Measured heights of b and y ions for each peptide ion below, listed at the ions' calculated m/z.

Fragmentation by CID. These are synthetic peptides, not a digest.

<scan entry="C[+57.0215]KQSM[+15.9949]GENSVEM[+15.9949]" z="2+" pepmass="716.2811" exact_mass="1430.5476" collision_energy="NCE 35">
<peak_mz>289.133 295.096 394.164 417.191 481.196 504.223 519.703 569.237 595.239 633.758 636.266 651.259 708.280 781.303 837.323 928.339 951.366 1015.371 1038.398 1137.466 1143.429 1266.509</peak_mz>
<RelativeIntensity>12 310 119 143 131 60 36 36 202 750 48 381 155 298 286 83 274 107 143 1000 71 393</RelativeIntensity>
<ann>"b2" "y2" "y3" "b3" "y4" "b4" "b9^2" "b10^2" "y5" "b11^2" "y11^2" "b5" "b6" "y7" "b7" "y8" "b8" "y9" "b9" "b10" "y10" "b11"</ann>
</scan>

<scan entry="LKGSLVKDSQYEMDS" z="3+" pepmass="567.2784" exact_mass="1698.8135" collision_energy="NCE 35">
<peak_mz>221.077 242.186 352.117 363.747 421.261 464.777 481.160 499.324 528.806 551.721 598.392 610.338 644.223 674.859 726.487 729.824 740.379 772.282 797.893</peak_mz>
<RelativeIntensity>40 20 30 20 20 20 70 10 100 10 40 80 30 280 10 10 710 10 1000</RelativeIntensity>
<ann>"y2" "b2" "y3" "b7^2" "b8^2" "b9^2" "y4" "b5" "b10^2" "y9^2" "b6" "b11^2" "y5" "b12^2" "b7" "y13^2" "b13^2" "y6" "b14^2"</ann>
</scan>

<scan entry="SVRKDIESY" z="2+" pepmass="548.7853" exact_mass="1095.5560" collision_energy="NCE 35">
<peak_mz>182.081 187.108 269.113 293.669 343.209 350.211 398.156 414.732 455.735 458.248 471.304 505.269 511.240 586.331 699.415 754.362 828.457 910.463 915.489</peak_mz>
<RelativeIntensity>300 50 570 50 100 80 30 360 50 830 90 20 80 480 450 60 1000 60 70</RelativeIntensity>
<ann>"y1" "b2" "y2" "b5^2" "b3" "b6^2" "y3" "b7^2" "y7^2" "b8^2" "b4" "y8^2" "y4" "b5" "b6" "y6" "b7" "y7" "b8"</ann>
</scan>

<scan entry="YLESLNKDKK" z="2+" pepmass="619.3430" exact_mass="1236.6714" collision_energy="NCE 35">
<peak_mz>275.208 277.155 390.235 406.197 416.748 481.269 493.229 518.330 537.811 546.290 606.313 632.373 720.356 745.457 832.489 848.451 961.531 963.478 1074.615 1091.573</peak_mz>
<RelativeIntensity>420 150 60 50 20 200 30 10 130 50 20 80 30 40 260 50 340 1000 40 320</RelativeIntensity>
<ann>"y2" "b2" "y3" "b3" "y7^2" "y8^2" "b4" "y4" "y9^2" "b9^2" "b5" "y5" "b6" "y6" "y7" "b7" "y8" "b8" "y9" "b9"</ann>
</scan>

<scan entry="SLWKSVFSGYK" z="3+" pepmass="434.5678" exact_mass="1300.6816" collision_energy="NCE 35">
<peak_mz>201.123 301.668 351.203 367.198 424.737 454.230 458.250 551.290 601.298 602.330 607.832 701.398</peak_mz>
<RelativeIntensity>90 50 20 20 30 60 20 1000 50 20 10 30</RelativeIntensity>
<ann>"b2" "b5^2" "b6^2" "y3" "b7^2" "y4" "y8^2" "y9^2" "y5" "b5" "y10^2" "b6"</ann>
</scan>

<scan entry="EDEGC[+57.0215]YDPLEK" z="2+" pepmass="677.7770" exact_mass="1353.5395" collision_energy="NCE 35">
<peak_mz>245.077 276.155 374.119 389.239 431.141 462.710 486.292 491.221 555.742 591.172 601.319 613.256 754.235 764.383 869.262 924.413 966.315 981.435 1079.399 1110.477 1208.441</peak_mz>
<RelativeIntensity>20 60 50 20 60 70 920 60 170 90 880 50 70 1000 220 200 80 330 40 80 70</RelativeIntensity>
<ann>"b2" "y2" "b3" "y3" "b4" "y7^2" "y4" "y8^2" "y9^2" "b5" "y5" "y10^2" "b6" "y6" "b7" "y7" "b8" "y8" "b9" "y9" "b10"</ann>
</scan>

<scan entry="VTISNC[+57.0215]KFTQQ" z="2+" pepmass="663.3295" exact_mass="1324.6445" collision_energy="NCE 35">
<peak_mz>201.123 275.135 314.207 376.183 401.239 402.208 463.213 475.742 506.729 515.282 523.251 526.266 563.271 590.295 613.795 651.346 675.313 803.408 811.377 925.420 950.476 1012.452 1051.524 1125.536 1179.583</peak_mz>
<RelativeIntensity>50 150 20 150 100 20 50 20 90 100 130 40 1000 210 350 250 50 120 380 370 340 720 450 180 740</RelativeIntensity>
<ann>"b2" "y2" "b3" "y3" "b4" "b7^2" "y7^2" "b8^2" "y8^2" "b5" "y4" "b9^2" "y9^2" "b10^2" "y10^2" "y5" "b6" "b7" "y6" "y7" "b8" "y8" "b9" "y9" "b10"</ann>
</scan>

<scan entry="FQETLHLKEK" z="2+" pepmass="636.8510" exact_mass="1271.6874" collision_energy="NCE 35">
<peak_mz>276.155 327.700 404.250 405.177 434.766 435.229 499.277 506.225 517.334 563.317 619.309 654.393 756.367 767.477 868.525 869.452 997.568 1125.626 1126.589</peak_mz>
<RelativeIntensity>320 20 210 110 20 10 100 70 230 210 1000 320 230 170 390 460 990 50 150</RelativeIntensity>
<ann>"y2" "y5^2" "y3" "b3" "y7^2" "b7^2" "b8^2" "b4" "y4" "y9^2" "b5" "y5" "b6" "y6" "y7" "b7" "y8" "y9" "b9"</ann>
</scan>

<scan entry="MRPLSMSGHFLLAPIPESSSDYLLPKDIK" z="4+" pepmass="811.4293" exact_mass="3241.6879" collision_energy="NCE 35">
<peak_mz>260.197 288.149 300.689 357.231 368.882 375.224 382.185 385.202 397.892 402.199 426.903 455.914 457.574 495.305 498.286 499.239 513.604 531.279 551.299 552.819 572.773 583.649 585.318 596.335 600.372 601.324 626.664 629.315 639.851 655.674 662.698 683.367 684.685 685.857 700.393 713.456 716.358 721.376 749.415 752.038 769.902 795.102 796.414 803.390 826.540 843.120 844.087 852.956 860.412 881.782 886.800 901.483 914.133 915.810 937.001 939.492 953.505 956.831 983.008 985.856 989.603 993.543 995.173 997.471 1026.524 1032.868 1037.890 1050.085 1070.040 1104.630 1123.620 1127.553 1144.539 1191.662 1192.149 1209.085 1220.660 1257.623 1265.627 1278.694 1322.169 1365.726 1370.707 1434.743 1441.744 1591.821</peak_mz>
<RelativeIntensity>86 34 34 52 17 34 34 34 17 34 34 34 34 69 34 138 34 52 69 34 345 52 69 52 241 103 52 414 86 34 52 121 69 448 69 190 86 1000 138 207 121 155 604 362 448 52 69 69 103 138 52 862 86 86 483 293 69 52 138 138 207 379 552 86 103 103 138 241 86 138 121 172 69 34 34 52 17 17 52 34 138 34 17 17 69 34</RelativeIntensity>
<ann>"y2" "b2" "y5^2" "y6^2" "y9^3" "y3" "b10^3" "b3" "y10^3" "b7^2" "y11^3" "y12^3" "b12^3" "y8^2" "b4" "b9^2" "b14^3" "y14^3" "b15^3" "y9^2" "b10^2" "b16^3" "b5" "y10^2" "y5" "y16^3" "b17^3" "b11^2" "y11^2" "b18^3" "y18^3" "y12^2" "b19^3" "b12^2" "y19^3" "y6" "b6" "b13^2" "y20^3" "b21^3" "b14^2" "y21^3" "y14^2" "b7" "y7" "y23^3" "b23^3" "y15^2" "b8" "b24^3" "y24^3" "y16^2" "b25^3" "y25^3" "y17^2" "b17^2" "y26^3" "b26^3" "b18^2" "y27^3" "y8" "y18^2" "b27^3" "b9" "b19^2" "b28^3" "y28^3" "y19^2" "b20^2" "y9" "y20^2" "b21^2" "b10" "y10" "y21^2" "b22^2" "y22^2" "b11" "b23^2" "y11" "b24^2" "y12" "b12" "b26^2" "b13" "y14"</ann>
</scan>

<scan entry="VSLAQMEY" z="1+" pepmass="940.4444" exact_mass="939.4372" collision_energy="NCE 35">
<peak_mz>300.192 371.229 442.164 499.287 570.223 630.328 641.260 754.344 759.371 841.376</peak_mz>
<RelativeIntensity>10 40 50 150 120 330 110 170 1000 40</RelativeIntensity>
<ann>"b3" "b4" "y3" "b5" "y4" "b6" "y5" "y6" "b7" "y7"</ann>
</scan>

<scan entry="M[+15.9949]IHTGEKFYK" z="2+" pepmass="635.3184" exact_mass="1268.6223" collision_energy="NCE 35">
<peak_mz>261.127 310.176 398.186 457.245 480.734 499.233 505.259 556.255 561.801 585.340 685.297 714.382 771.404 813.392 872.451 960.461 1009.510 1123.524</peak_mz>
<RelativeIntensity>56 222 222 278 111 222 1000 167 333 833 389 56 556 278 722 111 667 500</RelativeIntensity>
<ann>"b2" "y2" "b3" "y3" "b8^2" "b4" "y8^2" "b5" "y9^2" "y4" "b6" "y5" "y6" "b7" "y7" "b8" "y8" "b9"</ann>
</scan>

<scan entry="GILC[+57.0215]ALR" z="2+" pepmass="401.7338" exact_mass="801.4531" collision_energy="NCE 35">
<peak_mz>171.113 175.119 260.139 284.197 288.203 316.681 359.240 373.223 444.228 515.265 519.271 628.349 632.355</peak_mz>
<RelativeIntensity>300 280 280 350 260 1000 370 250 160 190 930 110 880</RelativeIntensity>
<ann>"b2" "y1" "y4^2" "b3" "y2" "y5^2" "y3" "y6^2" "b4" "b5" "y4" "b6" "y5"</ann>
</scan>